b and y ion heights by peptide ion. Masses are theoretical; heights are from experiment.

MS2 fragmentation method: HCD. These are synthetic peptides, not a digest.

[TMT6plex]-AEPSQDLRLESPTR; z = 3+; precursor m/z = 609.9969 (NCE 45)
(175.119,69.0) y_1
(276.167,4.0) y_2
(301.207,44.0) b_1
(373.219,13.0) y_3
(429.743,3.0) y_7^2
(430.250,100.0) b_2
(460.251,43.0) y_4
(486.285,45.0) y_8^2
(527.303,7.0) b_3
(543.799,1.0) y_9^2
(563.806,6.0) b_8^2
(589.294,21.0) y_5
(614.335,15.0) b_4
(620.348,2.0) b_9^2
(651.344,1.0) y_11^2
(684.870,8.0) b_10^2
(699.870,9.0) y_12^2
(702.378,33.0) y_6
(728.386,3.0) b_11^2
(742.393,8.0) b_5
(764.392,1.0) y_13^2
(827.436,3.0) b_13^2
(857.420,34.0) b_6
(970.504,3.0) b_7

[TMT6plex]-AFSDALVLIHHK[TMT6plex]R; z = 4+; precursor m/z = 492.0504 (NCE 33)
(175.119,5.0) y_1
(269.503,2.0) y_4^3
(301.207,4.0) b_1
(307.198,2.0) y_5^3
(335.222,5.0) y_3^2
(344.892,4.0) y_6^3
(377.915,7.0) y_7^3
(403.751,20.0) y_4^2
(415.610,2.0) y_8^3
(448.276,6.0) b_2
(460.293,41.0) y_5^2
(516.835,100.0) y_6^2
(535.308,4.0) b_3
(566.369,94.0) y_7^2
(622.911,22.0) y_8^2
(650.335,36.0) b_4
(658.430,6.0) y_9^2
(669.436,1.0) y_3
(715.943,2.0) y_10^2
(721.372,37.0) b_5
(834.456,14.0) b_6
(933.524,2.0) b_7

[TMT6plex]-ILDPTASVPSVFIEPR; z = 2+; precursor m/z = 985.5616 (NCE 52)
(175.119,78.0) y_1
(272.172,100.0) y_2
(343.254,79.0) b_1
(401.214,3.0) y_3
(456.338,26.0) b_2
(514.298,3.0) y_4
(571.365,100.0) b_3
(661.367,2.0) y_5
(668.418,3.0) b_4
(760.435,2.0) y_6
(769.466,8.0) b_5
(840.503,7.0) b_6
(927.535,6.0) b_7
(944.520,3.0) y_8
(1399.758,2.0) y_13

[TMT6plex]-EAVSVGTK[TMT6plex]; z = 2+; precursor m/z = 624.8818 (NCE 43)
(359.213,85.0) b_1
(376.276,52.0) y_1
(430.250,100.0) b_2
(477.323,22.0) y_2
(529.318,54.0) b_3
(534.345,59.0) y_3
(616.350,57.0) b_4
(633.413,22.0) y_4
(715.419,15.0) b_5
(720.445,32.0) y_5
(772.440,15.0) b_6
(819.514,8.0) y_6
(890.551,16.0) y_7

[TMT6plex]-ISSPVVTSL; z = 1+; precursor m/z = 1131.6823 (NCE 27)
(343.254,50.0) b_1
(430.286,23.0) b_2
(517.318,66.0) b_3
(614.371,3.0) b_4
(615.371,18.0) y_6
(702.403,4.0) y_7
(713.440,62.0) b_5
(789.435,9.0) y_8
(812.508,100.0) b_6
(913.556,61.0) b_7

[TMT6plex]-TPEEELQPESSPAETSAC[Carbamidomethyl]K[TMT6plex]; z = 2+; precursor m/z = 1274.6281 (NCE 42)
(331.218,100.0) b_1
(376.276,39.0) y_1
(536.306,41.0) y_2
(557.313,23.0) b_3
(607.344,24.0) y_3
(686.356,32.0) b_4
(694.376,26.0) y_4
(795.423,25.0) y_5
(815.398,64.0) b_5
(924.466,12.0) y_6
(928.482,23.0) b_6
(995.503,4.0) y_7
(1056.541,21.0) b_7
(1092.556,27.0) y_8
(1179.588,7.0) y_9
(1266.620,6.0) y_10
(1282.636,2.0) b_9
(1395.662,2.0) y_11
(1492.715,11.0) y_12

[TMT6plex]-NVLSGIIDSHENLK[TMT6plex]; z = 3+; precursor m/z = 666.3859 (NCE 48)
(344.213,86.0) b_1
(376.276,70.0) y_1
(435.256,4.0) y_5^2
(443.282,100.0) b_2
(489.360,26.0) y_2
(556.366,48.0) b_3
(603.403,35.0) y_3
(643.398,37.0) b_4
(697.878,1.0) b_11^2
(700.419,98.0) b_5
(732.445,26.0) y_4
(813.503,31.0) b_6
(869.504,3.0) y_5
(926.587,5.0) b_7
(956.536,2.0) y_6
(1041.614,13.0) b_8
(1071.563,2.0) y_7
(1128.646,3.0) b_9

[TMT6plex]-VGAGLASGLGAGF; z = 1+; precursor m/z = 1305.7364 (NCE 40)
(166.086,4.0) y_1
(223.108,8.0) y_2
(329.239,44.0) b_1
(386.260,46.0) b_2
(457.297,47.0) b_3
(514.319,100.0) b_4
(627.403,48.0) b_5
(698.440,23.0) b_6
(785.472,18.0) b_7
(842.493,17.0) b_8
(955.577,3.0) b_9
(1012.599,4.0) b_10

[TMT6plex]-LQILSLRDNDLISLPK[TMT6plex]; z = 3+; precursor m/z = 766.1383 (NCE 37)
(237.168,6.1) y_2^2
(343.254,18.2) b_1
(376.276,9.1) y_1
(471.313,15.1) b_2
(473.328,100.0) y_2
(527.353,6.1) b_7^2
(584.397,12.1) b_3
(584.866,9.1) b_8^2
(586.413,9.1) y_3
(641.888,3.0) b_9^2
(673.445,27.3) y_4
(697.481,15.1) b_4
(699.401,87.9) b_10^2
(700.409,12.1) y_10^2
(755.943,15.1) b_11^2
(756.951,3.0) y_11^2
(784.513,9.1) b_5
(786.529,9.1) y_5
(800.467,6.1) y_12^2
(812.485,12.1) b_12^2
(856.001,18.2) b_13^2
(857.009,9.1) y_13^2
(897.597,3.0) b_6
(899.613,21.2) y_6
(912.543,9.1) b_14^2
(913.551,9.1) y_14^2
(977.580,12.1) y_15^2
(1243.710,3.0) y_9
(1397.795,3.0) b_10

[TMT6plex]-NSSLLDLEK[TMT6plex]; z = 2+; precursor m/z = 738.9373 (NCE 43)
(344.213,44.0) b_1
(376.276,100.0) y_1
(431.245,27.0) b_2
(505.318,34.0) y_2
(518.277,67.0) b_3
(618.402,66.0) y_3
(631.361,34.0) b_4
(733.429,26.0) y_4
(744.445,14.0) b_5
(846.513,21.0) y_5
(859.472,71.0) b_6
(972.556,7.0) b_7
(1046.630,5.0) y_7
(1101.599,10.0) b_8
(1133.661,6.0) y_8

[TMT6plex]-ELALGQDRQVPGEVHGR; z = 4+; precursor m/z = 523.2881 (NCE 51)
(175.119,39.0) y_1
(185.103,27.0) y_3^2
(232.140,47.0) y_2
(234.638,2.0) y_4^2
(359.213,100.0) b_1
(369.199,40.0) y_3
(417.218,1.0) y_11^3
(468.268,22.0) y_4
(472.297,85.0) b_2
(543.334,84.0) b_3
(556.817,27.0) b_8^2
(597.310,5.0) y_5
(620.846,8.0) b_9^2
(625.323,2.0) y_11^2
(639.344,6.0) b_16^3
(654.332,17.0) y_6
(656.418,19.0) b_4
(670.380,3.0) b_10^2
(713.440,7.0) b_5
(751.385,14.0) y_7
(841.498,4.0) b_6
(956.525,8.0) b_7
(958.513,2.0) b_16^2

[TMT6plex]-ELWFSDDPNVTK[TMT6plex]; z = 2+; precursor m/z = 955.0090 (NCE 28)
(359.213,15.4) b_1
(376.276,15.4) y_1
(472.297,15.4) b_2
(477.323,15.4) y_2
(658.376,15.4) b_3
(787.488,100.0) y_5
(805.445,15.4) b_4
(902.514,15.4) y_6
(1007.504,15.4) b_6
(1104.573,7.7) y_8
(1122.531,61.5) b_7
(1251.642,15.4) y_9

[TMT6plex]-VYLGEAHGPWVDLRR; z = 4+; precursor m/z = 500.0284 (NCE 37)
(175.119,26.0) y_1
(222.656,100.0) y_3^2
(280.169,1.0) y_4^2
(329.239,22.0) b_1
(329.703,1.0) y_5^2
(331.220,1.0) y_2
(379.209,11.0) y_9^3
(402.888,2.0) y_10^3
(422.743,3.0) y_6^2
(444.304,8.0) y_3
(464.909,1.0) y_12^3
(471.269,19.0) y_7^2
(492.302,36.0) b_2
(499.780,66.0) y_8^2
(500.277,51.0) b_7^2
(528.787,7.0) b_8^2
(559.331,4.0) y_4
(568.310,17.0) y_9^2
(603.828,11.0) y_10^2
(605.386,14.0) b_3
(658.399,2.0) y_5
(662.407,23.0) b_4
(668.349,4.0) y_11^2
(670.353,3.0) b_10^2
(696.860,11.0) y_12^2
(753.402,3.0) y_13^2
(777.401,9.0) b_12^2
(791.450,38.0) b_5
(834.934,3.0) y_14^2
(844.479,3.0) y_6
(862.487,25.0) b_6
(941.532,1.0) y_7
(998.553,2.0) y_8
(999.546,4.0) b_7
(1056.568,2.0) b_8

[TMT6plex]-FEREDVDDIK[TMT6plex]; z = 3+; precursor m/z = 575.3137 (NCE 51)
(331.695,32.0) b_3^2
(376.276,100.0) y_1
(377.239,80.0) b_1
(396.216,10.0) b_4^2
(409.745,1.0) y_5^2
(453.730,66.0) b_5^2
(489.360,55.0) y_2
(503.264,4.0) b_6^2
(506.281,83.0) b_2
(560.777,21.0) b_7^2
(604.387,16.0) y_3
(662.382,4.0) b_3
(719.414,9.0) y_4
(791.425,4.0) b_4
(906.452,13.0) b_5
(1120.547,7.0) b_7
(1235.574,5.0) b_8